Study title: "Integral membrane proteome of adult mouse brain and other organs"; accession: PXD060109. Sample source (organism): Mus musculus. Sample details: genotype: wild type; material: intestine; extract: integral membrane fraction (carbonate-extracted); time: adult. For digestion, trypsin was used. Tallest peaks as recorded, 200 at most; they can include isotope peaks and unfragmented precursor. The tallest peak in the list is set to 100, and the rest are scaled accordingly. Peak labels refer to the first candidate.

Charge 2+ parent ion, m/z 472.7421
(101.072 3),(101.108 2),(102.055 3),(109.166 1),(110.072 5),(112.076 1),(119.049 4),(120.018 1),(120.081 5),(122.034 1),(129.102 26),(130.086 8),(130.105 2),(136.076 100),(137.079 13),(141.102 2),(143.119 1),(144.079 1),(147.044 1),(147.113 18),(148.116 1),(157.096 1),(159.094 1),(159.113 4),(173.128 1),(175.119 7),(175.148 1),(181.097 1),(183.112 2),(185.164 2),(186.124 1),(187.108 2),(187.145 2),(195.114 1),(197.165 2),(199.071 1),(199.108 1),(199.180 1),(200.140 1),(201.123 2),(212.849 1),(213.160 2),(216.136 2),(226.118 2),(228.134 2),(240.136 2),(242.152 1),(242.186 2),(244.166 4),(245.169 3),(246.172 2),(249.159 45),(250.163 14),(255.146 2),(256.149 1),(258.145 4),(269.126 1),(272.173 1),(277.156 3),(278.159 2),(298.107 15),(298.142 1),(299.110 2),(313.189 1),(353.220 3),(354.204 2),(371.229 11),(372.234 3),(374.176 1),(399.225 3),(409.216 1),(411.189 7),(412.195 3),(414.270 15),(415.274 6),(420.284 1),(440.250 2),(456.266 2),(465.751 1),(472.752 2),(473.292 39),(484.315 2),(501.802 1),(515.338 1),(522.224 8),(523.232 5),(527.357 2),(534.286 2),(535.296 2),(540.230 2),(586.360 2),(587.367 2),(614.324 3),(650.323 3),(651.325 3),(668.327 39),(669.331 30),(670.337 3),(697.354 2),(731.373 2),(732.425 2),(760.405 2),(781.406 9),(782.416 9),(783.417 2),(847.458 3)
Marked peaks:
- imm Y, 136.076
- a2, 249.159
- y5, 668.327
- y5 iso1, 669.331
- y1-H2O, 129.102
- y1, 147.113
- y2, 298.107
- a2 iso1, 250.163
- imm Y iso1, 137.079
- int. IKE, 371.229
- y6, 781.406
- y1-NH3, 130.086
- y4-H2O, 522.224
- y3, 411.189
- y4-H2O iso1, 523.232
- int. KE, 258.145
- int. IKE iso1, 372.234
- y5 iso2, 670.337
- b2, 277.156
- y3 iso1, 412.195
- y5-H2O, 650.323
- imm E, 102.055
- int. IKE-H2O, 353.220
- y2 iso1, 299.110
- y1-H2O iso1, 130.105
- int. IKEL, 484.315
- int. IK, 242.186
- y4, 540.230
- b4, 534.286
- imm K, 101.108
- int. KE-H2O, 240.136
- y1 iso1, 148.116
Proposed peptides: {"YIKELC(+47.98)K": "fairly high, 90%"}
Elemental formula: C41H69N9O14S
Error: +1.2 ppm
Intensity explained: 66%
Cleavages seen: 6 of 6
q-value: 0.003
Source protein: 2-acylglycerol O-acyltransferase 2 (Mogat2, Q80W94)
Species: Mus musculus
Observed mass: 943.470 Da
Order taken from the database: none